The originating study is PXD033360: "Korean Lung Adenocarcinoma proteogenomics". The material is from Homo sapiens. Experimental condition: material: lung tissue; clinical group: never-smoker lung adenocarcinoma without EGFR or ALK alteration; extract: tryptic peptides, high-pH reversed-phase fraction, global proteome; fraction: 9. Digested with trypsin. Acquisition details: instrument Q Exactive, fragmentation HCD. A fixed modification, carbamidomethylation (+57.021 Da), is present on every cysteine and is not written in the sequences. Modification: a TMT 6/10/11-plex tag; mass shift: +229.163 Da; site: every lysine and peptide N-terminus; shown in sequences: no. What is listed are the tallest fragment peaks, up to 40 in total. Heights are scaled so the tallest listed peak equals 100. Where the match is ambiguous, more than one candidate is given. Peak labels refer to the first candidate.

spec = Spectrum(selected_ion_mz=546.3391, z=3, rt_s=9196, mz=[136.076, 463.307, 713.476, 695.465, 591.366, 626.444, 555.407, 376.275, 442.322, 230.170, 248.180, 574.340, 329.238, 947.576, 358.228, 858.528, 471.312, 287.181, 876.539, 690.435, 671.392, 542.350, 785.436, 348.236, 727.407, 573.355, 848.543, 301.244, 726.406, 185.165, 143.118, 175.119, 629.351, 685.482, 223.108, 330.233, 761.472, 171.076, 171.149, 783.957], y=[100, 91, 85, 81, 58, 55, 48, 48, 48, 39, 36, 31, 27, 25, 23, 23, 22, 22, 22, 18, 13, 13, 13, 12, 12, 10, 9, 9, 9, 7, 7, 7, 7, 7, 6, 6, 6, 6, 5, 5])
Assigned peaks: y1 376.275, y2 463.307, y3 591.366, y4 690.435, y5 761.472, b1 329.238, b2 442.322, b3 555.407, b4 626.444, b5 713.476, b6 876.539, b7 947.576, y3-H2O 573.355, y3-NH3 574.340, y3-H2O++ 287.181, b5-H2O 695.465, b6-H2O 858.528, a1 301.244, a5 685.482, a6 848.543, immonium Y 136.076, whole tag 230.170
Proposed peptide: VLLASYAVQSK (99%)
Chemical formula: C70[13C]8H131N15[15N]2O20 | Theoretical neutral mass: 1635.9965 Da | Precursor mass error: -0.7 ppm | Share of listed intensity explained: 80% | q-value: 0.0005 | Protein: Moesin (MSN, P26038) | Position in protein: 123-133 | Species: Homo sapiens | Measured neutral mass: 1635.995 Da | Order taken from the database: none